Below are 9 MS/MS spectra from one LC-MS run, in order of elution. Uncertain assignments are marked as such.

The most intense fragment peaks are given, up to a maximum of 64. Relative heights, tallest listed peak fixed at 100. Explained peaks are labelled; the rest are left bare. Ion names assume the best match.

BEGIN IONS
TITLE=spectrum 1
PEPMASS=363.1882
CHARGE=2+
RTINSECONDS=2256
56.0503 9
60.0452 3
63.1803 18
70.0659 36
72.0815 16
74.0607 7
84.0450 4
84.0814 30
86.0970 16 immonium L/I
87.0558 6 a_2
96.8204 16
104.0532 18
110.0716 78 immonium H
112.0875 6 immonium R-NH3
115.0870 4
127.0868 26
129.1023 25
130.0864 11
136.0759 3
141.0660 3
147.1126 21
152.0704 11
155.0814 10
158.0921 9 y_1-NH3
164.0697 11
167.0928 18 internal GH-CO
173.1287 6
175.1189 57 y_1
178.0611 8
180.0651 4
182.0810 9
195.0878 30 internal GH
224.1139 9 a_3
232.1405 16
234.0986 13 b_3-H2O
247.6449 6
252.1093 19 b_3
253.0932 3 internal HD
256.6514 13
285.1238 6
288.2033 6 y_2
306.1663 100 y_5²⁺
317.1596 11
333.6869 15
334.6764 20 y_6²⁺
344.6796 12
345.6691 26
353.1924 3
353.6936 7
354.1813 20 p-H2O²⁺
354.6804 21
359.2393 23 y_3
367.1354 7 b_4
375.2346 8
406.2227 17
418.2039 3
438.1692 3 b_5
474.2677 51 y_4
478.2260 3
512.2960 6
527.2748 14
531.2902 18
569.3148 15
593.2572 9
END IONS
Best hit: GGHDALR (99%)
Theoretical neutral mass: 724.3616 Da
Precursor mass error: +0.3 ppm
Explained intensity: 48%
Order not fixed by the main ion series: none

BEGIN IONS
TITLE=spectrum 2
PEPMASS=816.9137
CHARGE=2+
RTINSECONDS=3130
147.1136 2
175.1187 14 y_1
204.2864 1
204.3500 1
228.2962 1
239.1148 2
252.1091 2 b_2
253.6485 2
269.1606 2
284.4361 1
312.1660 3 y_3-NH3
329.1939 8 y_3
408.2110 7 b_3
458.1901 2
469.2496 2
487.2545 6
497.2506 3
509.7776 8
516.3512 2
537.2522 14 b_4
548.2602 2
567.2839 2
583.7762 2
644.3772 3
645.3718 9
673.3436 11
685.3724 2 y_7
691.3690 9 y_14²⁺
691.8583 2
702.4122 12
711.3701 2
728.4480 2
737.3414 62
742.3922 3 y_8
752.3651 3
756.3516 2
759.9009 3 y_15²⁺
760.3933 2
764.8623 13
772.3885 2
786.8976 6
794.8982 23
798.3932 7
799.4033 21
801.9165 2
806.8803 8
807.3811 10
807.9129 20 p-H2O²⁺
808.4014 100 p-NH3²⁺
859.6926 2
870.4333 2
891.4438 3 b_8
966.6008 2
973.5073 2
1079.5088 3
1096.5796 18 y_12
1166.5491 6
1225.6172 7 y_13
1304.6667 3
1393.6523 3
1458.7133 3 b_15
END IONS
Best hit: NHREPGSIGPGTTPGR (99%)
Theoretical neutral mass: 1631.8128 Da
Precursor mass error: +0.0 ppm
Explained intensity: 45%
Order not fixed by the main ion series: P5-I8, P10-T13, P14-G15

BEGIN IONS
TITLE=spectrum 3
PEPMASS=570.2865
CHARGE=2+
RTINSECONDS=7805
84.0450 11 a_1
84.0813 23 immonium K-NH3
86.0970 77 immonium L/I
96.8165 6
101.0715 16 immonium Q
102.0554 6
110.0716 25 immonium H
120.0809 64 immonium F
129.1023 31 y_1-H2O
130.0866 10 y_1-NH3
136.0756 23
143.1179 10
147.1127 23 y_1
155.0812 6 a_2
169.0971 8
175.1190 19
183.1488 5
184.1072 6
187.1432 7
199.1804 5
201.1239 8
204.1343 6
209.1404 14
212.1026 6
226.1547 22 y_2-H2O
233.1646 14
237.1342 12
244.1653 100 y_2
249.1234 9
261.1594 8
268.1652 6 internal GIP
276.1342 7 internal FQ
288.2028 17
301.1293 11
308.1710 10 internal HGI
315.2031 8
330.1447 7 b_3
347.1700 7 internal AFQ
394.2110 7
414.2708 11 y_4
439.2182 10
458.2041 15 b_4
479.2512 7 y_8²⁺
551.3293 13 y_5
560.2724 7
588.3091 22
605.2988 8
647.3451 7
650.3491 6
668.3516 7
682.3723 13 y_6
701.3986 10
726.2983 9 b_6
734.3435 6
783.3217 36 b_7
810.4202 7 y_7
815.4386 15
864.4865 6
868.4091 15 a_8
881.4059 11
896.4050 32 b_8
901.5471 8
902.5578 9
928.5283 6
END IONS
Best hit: [Gln->pyro-Glu]-QAFQMHGIPK (99%)
Theoretical neutral mass: 1138.5593 Da
Precursor mass error: -0.8 ppm
Explained intensity: 63%
Order not fixed by the main ion series: Q1-A2

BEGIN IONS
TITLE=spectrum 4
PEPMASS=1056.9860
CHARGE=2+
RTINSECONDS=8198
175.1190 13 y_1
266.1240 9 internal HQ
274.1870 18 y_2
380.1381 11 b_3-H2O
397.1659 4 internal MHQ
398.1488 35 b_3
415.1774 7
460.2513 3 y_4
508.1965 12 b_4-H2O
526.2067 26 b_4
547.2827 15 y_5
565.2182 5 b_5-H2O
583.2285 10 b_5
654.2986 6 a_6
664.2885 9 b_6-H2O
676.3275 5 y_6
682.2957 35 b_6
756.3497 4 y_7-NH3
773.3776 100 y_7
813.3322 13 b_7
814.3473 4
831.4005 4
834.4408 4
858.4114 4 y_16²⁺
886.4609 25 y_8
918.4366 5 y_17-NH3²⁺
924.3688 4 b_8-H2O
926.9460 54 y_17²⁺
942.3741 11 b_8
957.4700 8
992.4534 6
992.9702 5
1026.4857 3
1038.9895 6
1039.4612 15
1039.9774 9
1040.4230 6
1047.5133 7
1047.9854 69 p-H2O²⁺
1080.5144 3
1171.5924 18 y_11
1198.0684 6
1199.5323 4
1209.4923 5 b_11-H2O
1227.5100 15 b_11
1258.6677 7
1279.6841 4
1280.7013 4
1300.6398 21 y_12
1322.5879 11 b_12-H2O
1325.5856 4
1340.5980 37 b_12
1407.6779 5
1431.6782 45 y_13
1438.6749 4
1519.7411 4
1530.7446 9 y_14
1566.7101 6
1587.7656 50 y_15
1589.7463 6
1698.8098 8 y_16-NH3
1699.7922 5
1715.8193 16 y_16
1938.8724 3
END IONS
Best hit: EMHQGVMEDGLLPESGEVR (99%)
Theoretical neutral mass: 2111.9616 Da
Precursor mass error: -2.0 ppm
Explained intensity: 83%
Order not fixed by the main ion series: E1-M2, D9-L11, G16-E17

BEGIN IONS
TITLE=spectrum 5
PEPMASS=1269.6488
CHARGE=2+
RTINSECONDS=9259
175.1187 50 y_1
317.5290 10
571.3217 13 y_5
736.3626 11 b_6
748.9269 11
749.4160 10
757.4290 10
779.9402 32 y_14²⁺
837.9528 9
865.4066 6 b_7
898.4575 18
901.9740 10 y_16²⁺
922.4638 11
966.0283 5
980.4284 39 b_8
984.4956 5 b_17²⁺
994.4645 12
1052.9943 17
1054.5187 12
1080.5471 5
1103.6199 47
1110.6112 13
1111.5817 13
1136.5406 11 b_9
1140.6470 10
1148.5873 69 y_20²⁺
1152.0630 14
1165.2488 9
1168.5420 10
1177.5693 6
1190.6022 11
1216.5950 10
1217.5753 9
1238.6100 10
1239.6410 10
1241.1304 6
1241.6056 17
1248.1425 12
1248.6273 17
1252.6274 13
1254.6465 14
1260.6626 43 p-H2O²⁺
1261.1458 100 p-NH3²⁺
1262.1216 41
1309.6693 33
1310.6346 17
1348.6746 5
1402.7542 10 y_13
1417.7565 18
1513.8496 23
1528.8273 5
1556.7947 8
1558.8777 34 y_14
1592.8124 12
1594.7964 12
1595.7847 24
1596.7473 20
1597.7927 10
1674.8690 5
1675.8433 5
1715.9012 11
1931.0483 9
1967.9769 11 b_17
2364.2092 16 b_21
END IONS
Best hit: IEHQVEEDRSQSGVFLIGPLER (90%)
Theoretical neutral mass: 2537.2874 Da
Precursor mass error: -1.7 ppm
Explained intensity: 42%
Order not fixed by the main ion series: I1-E2, H3-E6, S10-I17, G18-E21

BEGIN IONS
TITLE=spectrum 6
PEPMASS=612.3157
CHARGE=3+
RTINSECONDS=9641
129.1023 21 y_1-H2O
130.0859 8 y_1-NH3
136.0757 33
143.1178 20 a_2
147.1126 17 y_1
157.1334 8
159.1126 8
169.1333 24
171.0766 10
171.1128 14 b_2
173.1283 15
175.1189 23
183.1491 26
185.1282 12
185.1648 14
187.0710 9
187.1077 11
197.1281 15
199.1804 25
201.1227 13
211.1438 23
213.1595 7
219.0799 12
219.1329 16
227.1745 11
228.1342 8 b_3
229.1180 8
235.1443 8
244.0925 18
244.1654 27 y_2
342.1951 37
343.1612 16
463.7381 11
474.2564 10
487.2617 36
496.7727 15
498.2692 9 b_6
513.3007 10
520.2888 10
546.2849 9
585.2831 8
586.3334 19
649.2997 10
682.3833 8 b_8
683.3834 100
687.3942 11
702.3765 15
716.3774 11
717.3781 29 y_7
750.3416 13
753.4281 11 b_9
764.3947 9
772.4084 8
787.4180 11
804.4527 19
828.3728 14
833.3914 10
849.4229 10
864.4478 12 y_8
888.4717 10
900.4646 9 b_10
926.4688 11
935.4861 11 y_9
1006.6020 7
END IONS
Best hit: IGGAQAIAAM[Oxidation]AFGTESVPK (99%)
Theoretical neutral mass: 1833.9295 Da
Precursor mass error: -2.3 ppm
Explained intensity: 20%
Order not fixed by the main ion series: I1-G2, A4-A6, I7-A8, G13-V17

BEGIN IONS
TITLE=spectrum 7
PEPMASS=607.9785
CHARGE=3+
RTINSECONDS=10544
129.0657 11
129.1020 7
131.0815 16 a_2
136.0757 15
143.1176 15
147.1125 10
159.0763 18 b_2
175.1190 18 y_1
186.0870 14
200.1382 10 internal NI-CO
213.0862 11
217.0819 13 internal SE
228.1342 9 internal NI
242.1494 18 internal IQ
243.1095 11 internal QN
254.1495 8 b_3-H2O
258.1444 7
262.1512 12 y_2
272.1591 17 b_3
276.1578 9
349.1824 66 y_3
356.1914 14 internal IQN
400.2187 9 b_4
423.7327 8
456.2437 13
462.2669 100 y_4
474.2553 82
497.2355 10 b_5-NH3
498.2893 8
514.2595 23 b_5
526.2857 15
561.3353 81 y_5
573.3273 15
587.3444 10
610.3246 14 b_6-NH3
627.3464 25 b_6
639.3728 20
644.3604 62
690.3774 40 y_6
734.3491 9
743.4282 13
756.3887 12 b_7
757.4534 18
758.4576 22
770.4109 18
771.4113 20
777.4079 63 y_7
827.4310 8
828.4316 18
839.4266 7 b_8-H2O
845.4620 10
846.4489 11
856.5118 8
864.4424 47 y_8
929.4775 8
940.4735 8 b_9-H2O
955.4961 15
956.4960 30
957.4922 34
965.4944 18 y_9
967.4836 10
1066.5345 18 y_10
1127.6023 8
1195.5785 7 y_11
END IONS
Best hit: SAIQNIETTSSEVLSSR (99%)
Theoretical neutral mass: 1820.9116 Da
Precursor mass error: +1.1 ppm
Explained intensity: 55%
Order not fixed by the main ion series: S1-A2

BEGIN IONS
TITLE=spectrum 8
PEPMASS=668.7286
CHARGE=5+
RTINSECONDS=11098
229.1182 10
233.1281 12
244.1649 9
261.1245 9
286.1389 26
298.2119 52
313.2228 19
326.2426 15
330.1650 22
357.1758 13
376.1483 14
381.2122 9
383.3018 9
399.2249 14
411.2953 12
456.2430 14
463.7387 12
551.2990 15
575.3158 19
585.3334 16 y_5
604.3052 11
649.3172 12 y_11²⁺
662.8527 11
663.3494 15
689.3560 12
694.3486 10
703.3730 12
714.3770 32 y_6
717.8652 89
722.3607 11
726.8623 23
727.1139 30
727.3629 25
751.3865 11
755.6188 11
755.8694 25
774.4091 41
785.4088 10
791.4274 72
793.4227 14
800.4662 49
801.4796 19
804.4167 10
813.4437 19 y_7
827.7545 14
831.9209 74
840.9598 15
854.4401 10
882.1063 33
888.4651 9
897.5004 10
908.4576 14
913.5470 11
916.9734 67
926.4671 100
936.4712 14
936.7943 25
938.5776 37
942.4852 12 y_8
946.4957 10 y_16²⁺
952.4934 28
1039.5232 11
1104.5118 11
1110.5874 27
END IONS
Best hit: [Acetyl]-TLDPYYETM[Oxidation]YILRPDIPEEEVESHLTK (60%)
Probable co-eluting peptide: VAGLDLGADDYLPKPFSPK (3+), giving y_2 244.1649, b_5 456.2430, y_5 575.3158, y_7 800.4662, y_8 913.5470

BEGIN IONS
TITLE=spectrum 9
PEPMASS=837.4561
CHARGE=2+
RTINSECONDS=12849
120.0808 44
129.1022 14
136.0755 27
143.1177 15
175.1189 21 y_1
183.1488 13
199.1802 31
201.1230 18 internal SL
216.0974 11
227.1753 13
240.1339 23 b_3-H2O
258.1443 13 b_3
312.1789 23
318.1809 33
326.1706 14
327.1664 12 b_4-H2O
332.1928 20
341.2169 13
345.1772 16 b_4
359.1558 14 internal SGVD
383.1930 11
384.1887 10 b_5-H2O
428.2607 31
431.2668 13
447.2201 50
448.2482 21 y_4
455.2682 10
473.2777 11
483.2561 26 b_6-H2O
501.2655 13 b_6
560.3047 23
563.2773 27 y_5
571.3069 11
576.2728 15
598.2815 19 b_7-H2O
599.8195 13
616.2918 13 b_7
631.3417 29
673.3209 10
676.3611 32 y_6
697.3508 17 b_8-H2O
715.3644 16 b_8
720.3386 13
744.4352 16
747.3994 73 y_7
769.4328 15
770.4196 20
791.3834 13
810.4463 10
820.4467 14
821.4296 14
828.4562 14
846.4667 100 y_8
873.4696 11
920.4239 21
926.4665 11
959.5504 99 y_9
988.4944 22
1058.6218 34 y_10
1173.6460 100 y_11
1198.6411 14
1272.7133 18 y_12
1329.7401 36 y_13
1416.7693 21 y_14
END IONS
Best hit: GSLSGVDVIVAIDSVSR (99%)
Theoretical neutral mass: 1672.8996 Da
Precursor mass error: -1.1 ppm
Explained intensity: 53%
Order not fixed by the main ion series: G1-L3, S14-S16

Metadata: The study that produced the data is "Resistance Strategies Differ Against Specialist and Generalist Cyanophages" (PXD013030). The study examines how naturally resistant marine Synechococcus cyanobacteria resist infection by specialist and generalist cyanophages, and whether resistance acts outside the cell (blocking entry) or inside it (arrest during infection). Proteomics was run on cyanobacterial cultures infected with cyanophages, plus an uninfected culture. The enzyme used for digestion was trypsin. Fragmentation: HCD; instrument: Q Exactive.